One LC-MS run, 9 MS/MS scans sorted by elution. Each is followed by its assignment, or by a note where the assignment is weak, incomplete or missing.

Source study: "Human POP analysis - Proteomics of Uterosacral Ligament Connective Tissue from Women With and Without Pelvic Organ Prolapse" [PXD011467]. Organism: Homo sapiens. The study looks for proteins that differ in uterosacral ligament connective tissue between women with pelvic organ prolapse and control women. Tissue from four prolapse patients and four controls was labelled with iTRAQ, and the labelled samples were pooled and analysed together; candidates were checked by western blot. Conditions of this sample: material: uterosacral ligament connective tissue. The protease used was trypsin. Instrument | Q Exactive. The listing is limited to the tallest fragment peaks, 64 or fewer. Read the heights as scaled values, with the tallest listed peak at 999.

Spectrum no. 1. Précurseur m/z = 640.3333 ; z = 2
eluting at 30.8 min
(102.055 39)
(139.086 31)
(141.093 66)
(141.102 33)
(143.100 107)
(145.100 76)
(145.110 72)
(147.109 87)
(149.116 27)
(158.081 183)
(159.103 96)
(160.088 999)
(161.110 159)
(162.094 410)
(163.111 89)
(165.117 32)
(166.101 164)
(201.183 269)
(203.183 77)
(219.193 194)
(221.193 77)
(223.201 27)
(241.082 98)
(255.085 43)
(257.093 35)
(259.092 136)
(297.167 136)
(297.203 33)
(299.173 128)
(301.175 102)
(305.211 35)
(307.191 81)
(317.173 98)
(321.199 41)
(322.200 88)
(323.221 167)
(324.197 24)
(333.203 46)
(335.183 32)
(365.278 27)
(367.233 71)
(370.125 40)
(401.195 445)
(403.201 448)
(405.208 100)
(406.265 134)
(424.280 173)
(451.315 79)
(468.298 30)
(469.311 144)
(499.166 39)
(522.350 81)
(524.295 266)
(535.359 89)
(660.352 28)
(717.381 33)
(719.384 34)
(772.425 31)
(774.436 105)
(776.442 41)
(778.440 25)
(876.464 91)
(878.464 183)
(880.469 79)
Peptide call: unassigned

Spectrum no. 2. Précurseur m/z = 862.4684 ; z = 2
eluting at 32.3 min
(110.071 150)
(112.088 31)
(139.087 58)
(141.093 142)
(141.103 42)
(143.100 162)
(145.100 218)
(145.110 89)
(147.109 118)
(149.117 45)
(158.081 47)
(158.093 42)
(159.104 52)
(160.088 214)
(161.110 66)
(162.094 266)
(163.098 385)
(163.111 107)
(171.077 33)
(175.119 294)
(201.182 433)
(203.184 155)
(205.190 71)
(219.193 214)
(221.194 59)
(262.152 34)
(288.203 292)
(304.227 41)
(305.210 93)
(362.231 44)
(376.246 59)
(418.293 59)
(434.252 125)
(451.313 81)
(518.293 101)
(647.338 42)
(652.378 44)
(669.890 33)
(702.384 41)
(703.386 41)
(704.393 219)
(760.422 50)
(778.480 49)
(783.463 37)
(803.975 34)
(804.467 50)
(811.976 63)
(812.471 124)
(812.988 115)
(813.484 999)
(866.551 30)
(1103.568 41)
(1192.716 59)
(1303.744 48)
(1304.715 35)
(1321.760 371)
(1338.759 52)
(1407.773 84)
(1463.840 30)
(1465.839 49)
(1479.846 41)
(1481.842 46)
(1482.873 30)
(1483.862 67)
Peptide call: unidentified

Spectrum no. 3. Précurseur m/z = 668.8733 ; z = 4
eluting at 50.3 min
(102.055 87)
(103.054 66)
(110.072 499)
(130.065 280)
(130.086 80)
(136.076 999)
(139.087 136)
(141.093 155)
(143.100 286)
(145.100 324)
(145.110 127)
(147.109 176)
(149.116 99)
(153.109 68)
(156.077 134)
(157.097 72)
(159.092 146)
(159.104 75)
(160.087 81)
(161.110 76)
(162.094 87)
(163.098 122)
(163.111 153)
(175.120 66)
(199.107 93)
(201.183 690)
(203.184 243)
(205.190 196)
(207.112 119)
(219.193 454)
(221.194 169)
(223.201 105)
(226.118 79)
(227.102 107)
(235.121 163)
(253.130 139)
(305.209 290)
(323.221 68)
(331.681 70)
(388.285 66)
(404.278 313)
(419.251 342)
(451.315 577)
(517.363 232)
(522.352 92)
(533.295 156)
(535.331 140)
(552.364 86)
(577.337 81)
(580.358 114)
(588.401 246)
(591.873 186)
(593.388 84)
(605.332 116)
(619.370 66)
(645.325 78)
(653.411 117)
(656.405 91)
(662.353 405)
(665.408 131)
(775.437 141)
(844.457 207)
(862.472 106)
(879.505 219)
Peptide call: none found

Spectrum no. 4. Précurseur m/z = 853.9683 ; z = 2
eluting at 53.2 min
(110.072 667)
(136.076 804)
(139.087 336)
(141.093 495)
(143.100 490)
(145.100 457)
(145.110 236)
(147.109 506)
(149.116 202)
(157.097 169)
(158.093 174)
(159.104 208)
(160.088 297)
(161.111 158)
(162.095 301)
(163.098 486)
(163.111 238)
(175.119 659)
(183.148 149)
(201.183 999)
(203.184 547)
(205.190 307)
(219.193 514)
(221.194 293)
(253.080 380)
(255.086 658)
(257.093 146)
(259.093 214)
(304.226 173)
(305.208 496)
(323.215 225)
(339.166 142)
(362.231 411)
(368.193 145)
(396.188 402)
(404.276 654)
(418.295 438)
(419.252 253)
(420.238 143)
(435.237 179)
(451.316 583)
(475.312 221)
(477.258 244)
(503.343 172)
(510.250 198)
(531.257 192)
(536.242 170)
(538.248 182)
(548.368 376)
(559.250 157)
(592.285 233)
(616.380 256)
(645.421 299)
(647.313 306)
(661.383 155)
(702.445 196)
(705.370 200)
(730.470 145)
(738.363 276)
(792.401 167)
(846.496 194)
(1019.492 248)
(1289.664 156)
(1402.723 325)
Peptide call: (+304.21)-NLEFQGPLEISR
Assignment confidence: very weak, 25%
Peaks accounted for:
175.119 y1+
419.252 b1+
158.093 y1-NH3+
661.383 b3+

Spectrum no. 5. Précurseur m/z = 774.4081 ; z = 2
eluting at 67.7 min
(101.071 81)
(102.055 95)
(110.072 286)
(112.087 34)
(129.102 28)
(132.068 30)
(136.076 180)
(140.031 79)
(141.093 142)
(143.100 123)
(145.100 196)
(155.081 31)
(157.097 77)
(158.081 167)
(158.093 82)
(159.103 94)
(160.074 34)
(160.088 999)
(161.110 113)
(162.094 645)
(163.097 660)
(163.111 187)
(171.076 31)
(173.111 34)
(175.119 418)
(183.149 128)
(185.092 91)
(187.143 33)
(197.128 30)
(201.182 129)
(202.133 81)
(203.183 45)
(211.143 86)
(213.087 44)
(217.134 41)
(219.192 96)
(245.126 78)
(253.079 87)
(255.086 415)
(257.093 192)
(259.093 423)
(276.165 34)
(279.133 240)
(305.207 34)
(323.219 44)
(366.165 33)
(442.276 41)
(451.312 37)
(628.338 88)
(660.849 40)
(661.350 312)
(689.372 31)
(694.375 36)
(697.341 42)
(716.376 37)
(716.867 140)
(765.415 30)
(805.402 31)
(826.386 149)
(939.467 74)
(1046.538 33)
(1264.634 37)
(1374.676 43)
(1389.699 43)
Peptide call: no reliable match

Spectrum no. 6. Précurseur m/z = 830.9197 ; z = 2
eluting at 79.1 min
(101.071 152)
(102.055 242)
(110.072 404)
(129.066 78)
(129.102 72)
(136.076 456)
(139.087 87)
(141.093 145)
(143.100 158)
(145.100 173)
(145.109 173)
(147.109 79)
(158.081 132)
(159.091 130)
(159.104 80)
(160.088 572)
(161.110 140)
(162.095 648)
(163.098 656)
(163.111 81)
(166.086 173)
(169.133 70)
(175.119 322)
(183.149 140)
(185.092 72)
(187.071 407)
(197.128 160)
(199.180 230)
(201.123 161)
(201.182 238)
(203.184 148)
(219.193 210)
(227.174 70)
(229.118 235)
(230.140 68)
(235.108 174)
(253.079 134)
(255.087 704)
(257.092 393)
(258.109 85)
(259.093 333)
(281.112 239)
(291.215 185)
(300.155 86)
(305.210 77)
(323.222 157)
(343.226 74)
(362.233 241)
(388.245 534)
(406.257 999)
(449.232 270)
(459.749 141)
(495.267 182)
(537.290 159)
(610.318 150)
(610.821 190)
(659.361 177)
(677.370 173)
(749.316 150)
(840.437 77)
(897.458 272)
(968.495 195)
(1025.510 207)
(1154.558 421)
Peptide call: not identified

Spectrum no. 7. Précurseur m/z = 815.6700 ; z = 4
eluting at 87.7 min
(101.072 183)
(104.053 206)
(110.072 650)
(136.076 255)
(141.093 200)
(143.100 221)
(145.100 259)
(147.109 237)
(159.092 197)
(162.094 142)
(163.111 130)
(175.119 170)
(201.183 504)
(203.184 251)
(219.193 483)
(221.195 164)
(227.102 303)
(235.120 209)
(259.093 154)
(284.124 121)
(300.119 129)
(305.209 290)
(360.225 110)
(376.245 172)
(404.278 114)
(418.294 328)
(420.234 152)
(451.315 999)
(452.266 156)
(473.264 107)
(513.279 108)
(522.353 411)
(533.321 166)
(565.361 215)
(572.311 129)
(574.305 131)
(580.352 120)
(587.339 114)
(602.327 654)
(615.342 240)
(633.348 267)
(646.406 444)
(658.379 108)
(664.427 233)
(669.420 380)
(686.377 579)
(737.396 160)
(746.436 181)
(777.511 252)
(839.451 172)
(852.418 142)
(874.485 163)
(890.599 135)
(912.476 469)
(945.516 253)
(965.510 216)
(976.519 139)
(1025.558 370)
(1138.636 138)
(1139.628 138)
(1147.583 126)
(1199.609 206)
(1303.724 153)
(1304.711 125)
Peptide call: (+304.21)-AQELQQTGVLGAFESSFWHMQEK(+304.21)
Assignment confidence: strong, 85%
Peaks accounted for:
451.315 y1+
110.072 Imm-H
305.209 intact tag
633.348 b3+
615.342 b3-H2O+
104.053 Imm-M
159.092 Imm-W
101.072 Imm-Q
746.436 b4+
839.451 y4+
376.245 b1+
874.485 b5+
420.234 y4++
976.519 y5+
580.352 y2+

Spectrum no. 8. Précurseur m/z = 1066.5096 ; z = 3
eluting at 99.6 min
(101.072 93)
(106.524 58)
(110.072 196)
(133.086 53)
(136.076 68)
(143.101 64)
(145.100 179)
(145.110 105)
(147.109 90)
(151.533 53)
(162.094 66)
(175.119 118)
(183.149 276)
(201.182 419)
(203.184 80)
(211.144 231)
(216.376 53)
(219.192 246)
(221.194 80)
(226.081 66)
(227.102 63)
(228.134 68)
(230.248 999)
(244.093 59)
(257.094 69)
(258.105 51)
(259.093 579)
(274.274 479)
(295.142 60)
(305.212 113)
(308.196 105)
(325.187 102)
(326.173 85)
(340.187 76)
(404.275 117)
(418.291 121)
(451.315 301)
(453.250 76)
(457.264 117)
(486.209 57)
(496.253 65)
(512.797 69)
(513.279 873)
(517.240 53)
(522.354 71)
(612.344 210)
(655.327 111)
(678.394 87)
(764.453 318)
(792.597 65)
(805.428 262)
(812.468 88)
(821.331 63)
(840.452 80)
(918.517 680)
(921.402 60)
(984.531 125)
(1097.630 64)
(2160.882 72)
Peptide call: unknown

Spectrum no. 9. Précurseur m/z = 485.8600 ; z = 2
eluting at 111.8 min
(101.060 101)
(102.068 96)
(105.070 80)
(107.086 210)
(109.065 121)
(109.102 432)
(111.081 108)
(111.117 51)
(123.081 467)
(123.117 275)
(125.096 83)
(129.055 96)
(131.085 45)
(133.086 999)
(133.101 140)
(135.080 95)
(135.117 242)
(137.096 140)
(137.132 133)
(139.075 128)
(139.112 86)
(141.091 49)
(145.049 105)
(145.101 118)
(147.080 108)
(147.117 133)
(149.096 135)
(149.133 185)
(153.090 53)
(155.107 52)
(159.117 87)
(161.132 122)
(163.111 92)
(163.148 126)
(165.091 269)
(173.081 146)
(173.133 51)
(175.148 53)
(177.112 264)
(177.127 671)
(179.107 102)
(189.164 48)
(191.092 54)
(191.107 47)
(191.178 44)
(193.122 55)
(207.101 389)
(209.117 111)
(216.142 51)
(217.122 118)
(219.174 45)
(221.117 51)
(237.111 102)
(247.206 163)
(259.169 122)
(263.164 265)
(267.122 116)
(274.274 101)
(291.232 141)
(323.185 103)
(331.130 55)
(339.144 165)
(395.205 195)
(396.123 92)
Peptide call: no peptide assigned